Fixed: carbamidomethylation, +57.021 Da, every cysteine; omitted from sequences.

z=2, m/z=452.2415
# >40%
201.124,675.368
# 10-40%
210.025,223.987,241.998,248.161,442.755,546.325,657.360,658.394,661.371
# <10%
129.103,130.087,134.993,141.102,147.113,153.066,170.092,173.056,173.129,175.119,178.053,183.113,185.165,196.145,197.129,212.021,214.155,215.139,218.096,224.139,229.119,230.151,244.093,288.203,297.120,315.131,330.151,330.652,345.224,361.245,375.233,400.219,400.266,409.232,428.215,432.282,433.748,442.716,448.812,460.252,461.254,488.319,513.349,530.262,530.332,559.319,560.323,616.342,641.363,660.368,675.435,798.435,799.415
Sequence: DLENALTK
Posterior probability: 0.99
Runners-up: none
Modifications: none | Formula: C38H66N10O15 | Calculated mass: 902.4709 Da | Mass error: -2.7 ppm | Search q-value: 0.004 | From protein: Nucleoid-associated protein cbdbA562 (cbdbA562, A0A916KM14) | Protein positions: 62-69 | Species: Dehalococcoides mccartyi | Measured neutral mass: 902.468 Da | Order not fixed by the main ion series: D1-L2
Assignments:
129.103  y1-H2O
130.087  y1-NH3
147.113  y1
197.129  internal LT-H2O
201.124  a2
215.139  internal LT
229.119  b2
230.151  y2-H2O
244.093  internal EN
248.161  y2
297.120  internal ENA-H2O
315.131  internal ENA
361.245  y3
400.219  internal NALT
428.215  internal LENA
432.282  y4
546.325  y5
657.360  y6-H2O
675.368  y6

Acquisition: organism=Dehalococcoides mccartyi CBDB1. The peptides come from proteins digested with trypsin.